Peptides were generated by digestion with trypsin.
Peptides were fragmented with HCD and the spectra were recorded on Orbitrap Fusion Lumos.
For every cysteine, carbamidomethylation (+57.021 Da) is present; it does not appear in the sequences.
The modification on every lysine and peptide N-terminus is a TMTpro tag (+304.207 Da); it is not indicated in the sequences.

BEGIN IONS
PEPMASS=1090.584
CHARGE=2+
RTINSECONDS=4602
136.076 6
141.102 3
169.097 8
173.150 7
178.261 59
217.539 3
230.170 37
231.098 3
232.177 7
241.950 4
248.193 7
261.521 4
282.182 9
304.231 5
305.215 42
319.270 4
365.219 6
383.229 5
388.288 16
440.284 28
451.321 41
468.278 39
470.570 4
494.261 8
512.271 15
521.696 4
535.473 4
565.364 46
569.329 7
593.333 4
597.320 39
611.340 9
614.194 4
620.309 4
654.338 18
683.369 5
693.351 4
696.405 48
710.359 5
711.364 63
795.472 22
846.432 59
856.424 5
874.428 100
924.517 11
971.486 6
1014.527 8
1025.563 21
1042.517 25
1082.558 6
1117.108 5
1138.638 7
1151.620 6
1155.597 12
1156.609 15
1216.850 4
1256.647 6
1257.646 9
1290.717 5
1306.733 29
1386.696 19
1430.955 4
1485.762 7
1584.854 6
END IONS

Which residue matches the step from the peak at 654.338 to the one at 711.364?
The peaks are 57.026 apart, matching glycine (G) with residue mass 57.021.

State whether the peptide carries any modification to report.
No, there is none to report.

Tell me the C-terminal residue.
It is lysine (K).

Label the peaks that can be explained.
y1+ +K 451.321, y2+ +N 565.364, y3+ +M 696.405, y4+ +V 795.472, y5+ +E 924.517, y6+ +T 1025.563, y7+ +L 1138.638, y9+ +PA 1306.733, b1+ +Y 468.278, b2+ +E 597.320, b3+ +G 654.338, b4+ +G 711.364, b5+ +Y 874.428, b6+ +P 971.486, b7+ +A 1042.517, b8+ +L 1155.597, b9+ +T 1256.647, b4-H2O+ 693.351, b5-H2O+ 856.424, a1+ 440.284, a2+ 569.329, a4+ 683.369, a5+ 846.432, a7+ 1014.527, internal-PA-CO 141.102, internal-PA 169.097, internal-TE 231.098, internal-PAL 282.182, internal-PALT 383.229, internal-PALTE 512.271, internal-PALTEV 611.340, Imm-Y 136.076, tag ion 305.215, b8+ iso1 1156.609, b9+ iso1 1257.646

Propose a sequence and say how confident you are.
YEGGYPALTEVMNK (near certain)

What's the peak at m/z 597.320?
m/z 597.320 is labelled b2+, which refers to the first 2 residues (YE), charge 1+.

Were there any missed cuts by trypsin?
None were missed.

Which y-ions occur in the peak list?
y1, y2, y3, y4, y5, y6, y7 and y9.

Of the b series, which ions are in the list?
b1, b2, b3, b4, b5, b6, b7, b8 and b9.